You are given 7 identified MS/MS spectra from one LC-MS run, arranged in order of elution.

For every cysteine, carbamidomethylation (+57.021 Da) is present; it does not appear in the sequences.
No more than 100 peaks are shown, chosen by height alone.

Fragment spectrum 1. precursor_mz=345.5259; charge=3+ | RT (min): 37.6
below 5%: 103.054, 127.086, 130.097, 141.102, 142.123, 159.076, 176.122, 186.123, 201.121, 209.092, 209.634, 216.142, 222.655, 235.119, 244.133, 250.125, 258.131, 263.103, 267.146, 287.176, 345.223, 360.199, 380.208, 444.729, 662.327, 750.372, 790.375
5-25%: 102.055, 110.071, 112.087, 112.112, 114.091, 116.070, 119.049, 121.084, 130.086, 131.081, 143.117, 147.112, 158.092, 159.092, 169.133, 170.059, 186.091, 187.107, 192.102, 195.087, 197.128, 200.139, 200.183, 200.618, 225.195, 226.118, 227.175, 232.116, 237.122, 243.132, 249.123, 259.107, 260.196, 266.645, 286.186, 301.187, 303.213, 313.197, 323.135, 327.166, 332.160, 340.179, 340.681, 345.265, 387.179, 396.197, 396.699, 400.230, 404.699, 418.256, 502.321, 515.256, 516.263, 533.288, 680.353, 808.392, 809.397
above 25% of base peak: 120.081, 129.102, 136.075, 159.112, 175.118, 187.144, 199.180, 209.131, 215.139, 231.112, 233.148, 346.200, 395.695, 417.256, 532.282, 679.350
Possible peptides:
* LIEFDNKR - strong, 85%
* ILEFDNKR - very weak, 10%
Matched peaks (first sequence): immonium E (102.055), immonium R-NH3 (112.087), immonium F (120.081), immonium F iso1 (121.084), y1-NH3 (158.092), y1 (175.118), y1 iso1 (176.122), a2 (199.180), a2 iso1 (200.183), y3-NH3++ (200.618), y3-NH3++ iso1 (201.121), y3++ (209.131), y3++ iso1 (209.634), internal IE-CO (215.139), internal IE-CO iso1 (216.142), b2 (227.175), internal IE (243.132), internal IE iso1 (244.133), y4-NH3++ (258.131), internal FD (263.103), y4++ (266.645), y4++ iso1 (267.146), y2-NH3 (286.186), y2 (303.213), y5++ (340.179), y5++ iso1 (340.681), y6-H2O++ (395.695), y6-H2O++ iso1 (396.197), y6-H2O++ iso2 (396.699), y3-NH3 (400.230), y6++ (404.699), y3 (417.256), y3 iso1 (418.256), y4-NH3 (515.256), y4 (532.282), y4 iso1 (533.288), y5-NH3 (662.327), y5 (679.350), y5 iso1 (680.353), y6-H2O (790.375), y6 (808.392), y6 iso1 (809.397)

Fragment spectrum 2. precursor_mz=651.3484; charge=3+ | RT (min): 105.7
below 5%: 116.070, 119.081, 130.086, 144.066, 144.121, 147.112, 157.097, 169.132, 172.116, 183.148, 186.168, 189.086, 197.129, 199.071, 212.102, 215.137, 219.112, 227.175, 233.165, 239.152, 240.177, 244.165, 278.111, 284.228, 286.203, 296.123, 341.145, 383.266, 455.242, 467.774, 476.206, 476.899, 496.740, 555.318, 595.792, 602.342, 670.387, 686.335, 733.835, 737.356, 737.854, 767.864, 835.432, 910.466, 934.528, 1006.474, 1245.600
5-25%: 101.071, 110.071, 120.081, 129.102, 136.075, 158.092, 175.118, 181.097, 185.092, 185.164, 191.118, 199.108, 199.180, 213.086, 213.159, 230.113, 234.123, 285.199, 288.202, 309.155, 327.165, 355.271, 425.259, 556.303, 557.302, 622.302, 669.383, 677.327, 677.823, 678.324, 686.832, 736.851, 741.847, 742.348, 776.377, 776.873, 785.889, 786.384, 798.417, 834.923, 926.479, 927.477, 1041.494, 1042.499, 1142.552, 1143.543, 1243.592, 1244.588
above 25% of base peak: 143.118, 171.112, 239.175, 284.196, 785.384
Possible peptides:
* GLLVPTQTTDQELMHIR - very strong, 99%
Matched peaks: immonium Q (101.071), immonium H (110.071), a2 (143.118), a2 iso1 (144.121), y1-NH3 (158.092), internal VP-CO (169.132), b2 (171.112), b2 iso1 (172.116), y1 (175.118), internal PT-H2O (181.097), internal LV-CO (185.164), internal LV-CO iso1 (186.168), internal VP (197.129), internal PT (199.108), internal LL-CO (199.180), internal TQ-H2O (212.102), internal LV (213.159), internal LL (227.175), internal TQ (230.113), b3 (284.196), b3 iso1 (285.199), b3 iso2 (286.203), y2 (288.202), internal PTQ-H2O (309.155), internal PTQ (327.165), a4 (355.271), b4 (383.266), y3 (425.259), y7-NH3++ (455.242), y4 (556.303), y4 iso1 (557.302), y10++ (622.302), y5 (669.383), y5 iso1 (670.387), y11-H2O++ (677.327), y11-NH3++ (677.823), y11-NH3++ iso1 (678.324), y11++ (686.335), y11++ iso1 (686.832), y12++ (736.851), y12++ iso1 (737.356), y12++ iso2 (737.854), y13-H2O++ (776.377), y13-H2O++ iso1 (776.873), y13++ (785.384), y13++ iso1 (785.889), y13++ iso2 (786.384), y6 (798.417), y14++ (834.923), y14++ iso1 (835.432), y7 (926.479), y7 iso1 (927.477), y8 (1041.494), y8 iso1 (1042.499), y9 (1142.552), y10 (1243.592), y10 iso1 (1244.588), y10 iso2 (1245.600)

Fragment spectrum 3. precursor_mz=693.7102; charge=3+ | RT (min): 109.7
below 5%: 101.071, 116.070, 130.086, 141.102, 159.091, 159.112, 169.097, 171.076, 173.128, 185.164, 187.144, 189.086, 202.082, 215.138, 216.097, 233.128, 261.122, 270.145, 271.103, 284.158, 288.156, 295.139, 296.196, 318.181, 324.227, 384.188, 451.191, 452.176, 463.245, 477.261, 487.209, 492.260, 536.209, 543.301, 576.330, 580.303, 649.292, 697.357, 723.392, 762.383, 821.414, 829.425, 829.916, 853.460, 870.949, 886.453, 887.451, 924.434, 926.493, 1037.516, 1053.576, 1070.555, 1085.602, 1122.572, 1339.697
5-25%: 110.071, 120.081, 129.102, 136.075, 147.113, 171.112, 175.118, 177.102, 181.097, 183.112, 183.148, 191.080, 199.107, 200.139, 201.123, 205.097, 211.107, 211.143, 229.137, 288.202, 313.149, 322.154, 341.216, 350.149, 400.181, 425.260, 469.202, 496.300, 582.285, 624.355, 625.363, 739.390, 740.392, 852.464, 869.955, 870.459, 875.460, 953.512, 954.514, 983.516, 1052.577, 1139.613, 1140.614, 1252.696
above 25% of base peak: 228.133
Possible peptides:
* LNLPTNSSISVTLDQAHLR - very strong, 99%
Matched peaks: immonium Q (101.071), immonium H (110.071), internal PT-CO (171.112), internal SI-CO (173.128), y1 (175.118), internal PT-H2O (181.097), internal SI-H2O (183.112), internal LP-CO (183.148), internal TL-CO (187.144), internal PT (199.107), a2 (200.139), internal SI (201.123), internal NS (202.082), b2-NH3 (211.107), internal LP (211.143), internal TL (215.138), internal TN (216.097), b2 (228.133), b2 iso1 (229.137), internal SSI-H2O (270.145), internal SSI (288.156), y2 (288.202), internal PTN-H2O (295.139), internal PTN (313.149), b3 (341.216), internal PTNS (400.181), y3 (425.260), y8++ (477.261), internal PTNSS (487.209), y4 (496.300), y16+++ (580.303), y5 (624.355), y5 iso1 (625.363), y7 (852.464), y7 iso1 (853.460), y16++ (869.955), y16++ iso1 (870.459), y17++ (926.493), y8 (953.512), y8 iso1 (954.514), y18++ (983.516), y9 (1052.577), y9 iso1 (1053.576), y10 (1139.613), y10 iso1 (1140.614), y11 (1252.696)

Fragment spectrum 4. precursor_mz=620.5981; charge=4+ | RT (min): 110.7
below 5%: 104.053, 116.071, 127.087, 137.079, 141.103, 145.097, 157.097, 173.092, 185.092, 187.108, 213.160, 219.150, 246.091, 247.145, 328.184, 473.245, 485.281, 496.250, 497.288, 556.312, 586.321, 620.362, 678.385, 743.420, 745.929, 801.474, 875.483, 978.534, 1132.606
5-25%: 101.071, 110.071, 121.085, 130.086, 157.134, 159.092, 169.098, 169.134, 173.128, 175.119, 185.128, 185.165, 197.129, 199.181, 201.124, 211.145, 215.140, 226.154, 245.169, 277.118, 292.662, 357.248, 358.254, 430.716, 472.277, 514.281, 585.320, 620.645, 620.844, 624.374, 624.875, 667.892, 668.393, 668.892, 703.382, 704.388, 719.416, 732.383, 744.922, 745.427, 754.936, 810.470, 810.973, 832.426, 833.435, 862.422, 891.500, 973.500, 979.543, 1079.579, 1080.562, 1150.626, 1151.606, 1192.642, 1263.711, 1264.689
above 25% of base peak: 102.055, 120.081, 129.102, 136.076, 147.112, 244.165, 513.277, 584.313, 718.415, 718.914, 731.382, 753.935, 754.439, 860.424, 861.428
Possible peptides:
* RINEAFEIATSGRPGPVLVDLPK - very strong, 99%
Matched peaks: immonium E (102.055), immonium F (120.081), immonium F iso1 (121.085), b2-NH3++ (127.087), y1-H2O (129.102), y1-NH3 (130.086), internal AT-CO (145.097), y1 (147.112), internal IA-CO (157.134), internal PV-CO (169.134), internal AT (173.092), internal IA (185.128), internal VL-CO (185.165), internal PV (197.129), internal LP (211.145), internal VL (213.160), y2-H2O (226.154), y2 (244.165), y2 iso1 (245.169), internal FE (277.118), b5++ (292.662), internal LVD (328.184), y3 (357.248), y3 iso1 (358.254), b7++ (430.716), y4 (472.277), a4 (485.281), b4-NH3 (496.250), b4 (513.277), b4 iso1 (514.281), b5 (584.313), b5 iso1 (585.320), b5 iso2 (586.321), y12++ (624.374), y12++ iso1 (624.875), y13++ (667.892), y13++ iso1 (668.393), y13++ iso2 (668.892), a6 (703.382), a6 iso1 (704.388), y14++ (718.415), y14++ iso1 (718.914), y14++ iso2 (719.416), b6 (731.382), b6 iso1 (732.383), y15-H2O++ (744.922), y15-H2O++ iso1 (745.427), y15-H2O++ iso2 (745.929), y15++ (753.935), y15++ iso1 (754.439), y15++ iso2 (754.936), y16-H2O++ (801.474), y16++ (810.470), y16++ iso1 (810.973), a7 (832.426), a7 iso1 (833.435), b7 (860.424), b7 iso1 (861.428), b8 (973.500)

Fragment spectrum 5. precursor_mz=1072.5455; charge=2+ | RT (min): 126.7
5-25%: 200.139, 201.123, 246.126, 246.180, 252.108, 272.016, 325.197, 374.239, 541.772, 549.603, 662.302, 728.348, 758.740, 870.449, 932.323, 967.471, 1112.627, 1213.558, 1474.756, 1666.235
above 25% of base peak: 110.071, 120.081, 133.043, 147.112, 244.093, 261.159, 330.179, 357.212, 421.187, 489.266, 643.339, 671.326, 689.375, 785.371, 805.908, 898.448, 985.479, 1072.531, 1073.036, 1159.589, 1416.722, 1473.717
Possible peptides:
* IFCLHGGLSPMIESIDQVK - very strong, 99%
Matched peaks: immonium H (110.071), immonium F (120.081), immonium C(cam) (133.043), y1 (147.112), internal LS (201.123), internal DQ (244.093), y2 (246.180), internal HGG (252.108), b2 (261.159), y3-NH3 (357.212), y3 (374.239), b3 (421.187), y4 (489.266), b10++ (541.772), b5 (671.326), y6 (689.375), b6 (728.348), b7 (785.371), y15++ (805.908), b8 (898.448), b9-H2O (967.471), b9 (985.479), y10 (1159.589), b11 (1213.558), y13 (1416.722)

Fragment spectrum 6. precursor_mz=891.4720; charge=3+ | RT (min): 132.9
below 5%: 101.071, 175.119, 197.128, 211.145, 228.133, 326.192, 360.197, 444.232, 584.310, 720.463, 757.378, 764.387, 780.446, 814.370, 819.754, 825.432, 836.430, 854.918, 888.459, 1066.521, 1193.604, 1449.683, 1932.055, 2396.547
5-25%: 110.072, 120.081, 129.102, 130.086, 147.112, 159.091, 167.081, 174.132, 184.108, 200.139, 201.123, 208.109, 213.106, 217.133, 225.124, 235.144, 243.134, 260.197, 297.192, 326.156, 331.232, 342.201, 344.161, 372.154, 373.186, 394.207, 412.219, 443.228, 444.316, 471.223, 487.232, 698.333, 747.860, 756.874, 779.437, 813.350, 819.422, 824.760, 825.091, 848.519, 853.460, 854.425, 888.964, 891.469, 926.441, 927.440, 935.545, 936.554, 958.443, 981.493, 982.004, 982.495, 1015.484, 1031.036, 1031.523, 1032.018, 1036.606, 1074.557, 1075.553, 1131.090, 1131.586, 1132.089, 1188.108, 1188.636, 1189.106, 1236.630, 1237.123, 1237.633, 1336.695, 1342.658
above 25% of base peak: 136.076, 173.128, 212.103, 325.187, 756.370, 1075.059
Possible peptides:
* SIPNLSVWRPADGNETSAAYLVALK - very strong, 98%
Matched peaks: y1-H2O (129.102), y1-NH3 (130.086), immonium Y (136.076), y1 (147.112), immonium W (159.091), a2 (173.128), a2 iso1 (174.132), b2 (201.123), y2 (260.197), internal IPN (325.187), internal IPN iso1 (326.192), y3 (331.232), internal SVW (373.186), b4-H2O (394.207), b4 (412.219), y23+++ (824.760), y23+++ iso1 (825.091), y23+++ iso2 (825.432), y8 (848.519), y17++ (888.459), y17++ iso1 (888.964), precursor+++ (891.469), y9 (935.545), y9 iso1 (936.554), y18++ (981.493), y19++ (1031.036), y10 (1036.606), y20++ (1074.557), y20++ iso1 (1075.059), y20++ iso2 (1075.553), y21++ (1131.090), y21++ iso1 (1131.586), y21++ iso2 (1132.089), y22++ (1188.108), y23++ (1236.630), y23++ iso1 (1237.123), y23++ iso2 (1237.633), b12 (1336.695)

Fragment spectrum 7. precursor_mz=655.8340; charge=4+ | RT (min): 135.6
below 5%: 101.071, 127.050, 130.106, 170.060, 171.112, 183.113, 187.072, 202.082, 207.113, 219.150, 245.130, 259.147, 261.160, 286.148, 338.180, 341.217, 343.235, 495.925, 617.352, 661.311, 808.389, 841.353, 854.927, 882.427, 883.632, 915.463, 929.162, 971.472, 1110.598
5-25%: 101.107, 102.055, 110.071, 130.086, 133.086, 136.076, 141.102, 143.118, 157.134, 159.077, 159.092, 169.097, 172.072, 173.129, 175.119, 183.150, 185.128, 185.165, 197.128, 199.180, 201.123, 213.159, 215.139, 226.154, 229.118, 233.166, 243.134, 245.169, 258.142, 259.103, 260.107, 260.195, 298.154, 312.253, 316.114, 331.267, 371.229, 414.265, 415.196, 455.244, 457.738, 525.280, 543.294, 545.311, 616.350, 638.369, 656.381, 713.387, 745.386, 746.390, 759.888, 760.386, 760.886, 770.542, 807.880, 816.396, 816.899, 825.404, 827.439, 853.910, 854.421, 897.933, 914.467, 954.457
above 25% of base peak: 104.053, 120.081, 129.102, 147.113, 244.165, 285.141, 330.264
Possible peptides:
* KWVEIGNSGM[Oxidation]FRPEM[Oxidation]LEGLGLPK - very strong, 99%
Matched peaks: a1 (101.107), immonium E (102.055), immonium M (104.053), immonium F (120.081), y1-H2O (129.102), y1-NH3 (130.086), y1-H2O iso1 (130.106), y1 (147.113), immonium W (159.092), y2-H2O (226.154), y2 (244.165), y2 iso1 (245.169), internal GNS (259.103), b2-NH3 (298.154), internal GLGL (341.217), y4 (414.265), internal WVE (415.196), b8++ (457.738), b4-H2O (525.280), b4 (543.294), b5-H2O (638.369), b6 (713.387), b13++ (759.888), b13++ iso1 (760.386), b13++ iso2 (760.886), b22+++ (825.404), b7 (827.439), b15++ (897.933), b8 (914.467), b8 iso1 (915.463), b16++ (954.457)

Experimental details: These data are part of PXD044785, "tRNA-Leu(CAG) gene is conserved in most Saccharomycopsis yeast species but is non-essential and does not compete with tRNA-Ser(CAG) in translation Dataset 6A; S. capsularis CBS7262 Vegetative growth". organism=Saccharomycopsis capsularis. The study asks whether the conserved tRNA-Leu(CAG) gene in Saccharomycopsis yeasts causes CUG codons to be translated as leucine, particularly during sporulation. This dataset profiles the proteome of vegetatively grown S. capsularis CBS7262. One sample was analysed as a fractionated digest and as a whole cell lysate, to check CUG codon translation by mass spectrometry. Cells scraped from YPD agar; Preomics iST lysis, LysC/trypsin digestion, optional iST column fractionation; C18 nanoLC (60 min for fractions, 180 min for whole lysate) on Q Exactive, DDA top-12 HCD. Sample details: strain: CBS7262; material: cells; time: vegetative growth, 3 days; medium: YPD agar. Proteins were cut into peptides with trypsin. Instrument used: Q Exactive. Fragmentation used: HCD.